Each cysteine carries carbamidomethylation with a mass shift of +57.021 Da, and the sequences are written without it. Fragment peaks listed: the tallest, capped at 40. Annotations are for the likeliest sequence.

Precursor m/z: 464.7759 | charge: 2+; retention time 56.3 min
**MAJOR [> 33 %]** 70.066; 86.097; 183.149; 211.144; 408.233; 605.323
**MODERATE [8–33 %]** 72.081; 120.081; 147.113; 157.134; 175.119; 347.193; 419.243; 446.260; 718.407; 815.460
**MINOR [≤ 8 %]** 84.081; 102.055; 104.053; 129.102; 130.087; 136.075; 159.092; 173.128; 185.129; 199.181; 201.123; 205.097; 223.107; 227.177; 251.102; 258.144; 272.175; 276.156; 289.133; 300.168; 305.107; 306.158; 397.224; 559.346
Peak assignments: 175.12 is y1 +R, 306.16 is y2 +M, 419.24 is y3 +I, 605.32 is y4 +W, 718.41 is y5 +I, 815.46 is y6 +P, 408.23 is y6++, 211.14 is b2 +LP, 289.13 is y2-NH3, 183.15 is a2, 272.18 is int IW-CO, 300.17 is int IW, 397.22 is int PIW, 70.07 is P immonium, 86.10 is L/I immonium, 104.05 is M immonium, 159.09 is W immonium
Rank 1: LPIWIMR
Confidence in the match: very high, 99%
Mods: none
Mass error: +0.9 ppm
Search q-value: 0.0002
From protein: Uroporphyrinogen decarboxylase (PSYICH_LOCUS4546, A0A9P0CQX9)
Organism: Psylliodes chrysocephalus

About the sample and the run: The specimen is from Psylliodes chrysocephalus. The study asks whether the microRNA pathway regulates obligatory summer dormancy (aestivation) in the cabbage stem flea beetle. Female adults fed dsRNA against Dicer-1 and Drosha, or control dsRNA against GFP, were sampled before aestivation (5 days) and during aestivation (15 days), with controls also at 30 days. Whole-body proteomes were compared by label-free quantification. The sample: material: whole body, adult females (pool of 4). Digest: trypsin. Spectra were recorded on Q Exactive using HCD fragmentation.